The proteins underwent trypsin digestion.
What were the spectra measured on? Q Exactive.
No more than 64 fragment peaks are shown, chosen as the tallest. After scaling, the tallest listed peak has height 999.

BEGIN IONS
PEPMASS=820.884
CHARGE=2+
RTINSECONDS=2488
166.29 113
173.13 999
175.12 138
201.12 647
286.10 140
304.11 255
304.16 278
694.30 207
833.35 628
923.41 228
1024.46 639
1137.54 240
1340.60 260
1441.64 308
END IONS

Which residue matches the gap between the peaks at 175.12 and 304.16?
Spacing 129.04 -> glutamate (E), residue mass 129.04.

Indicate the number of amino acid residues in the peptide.
15 residues.

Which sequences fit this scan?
{"TVTSDITTQTSSDER": "very high, 99%"}

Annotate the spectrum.
a2+ (173.13), y1+ (175.12), b2+ (201.12), internal TSD-H2O (286.10), internal TSD (304.11), y2+ (304.16), y6+ (694.30), y8+ (923.41), y9+ (1024.46), y10+ (1137.54)

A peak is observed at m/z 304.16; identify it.
The ion y2+ gives the peak at m/z 304.16; it corresponds to the last 2 residues (ER), charge 1+.

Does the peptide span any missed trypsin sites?
Zero missed sites.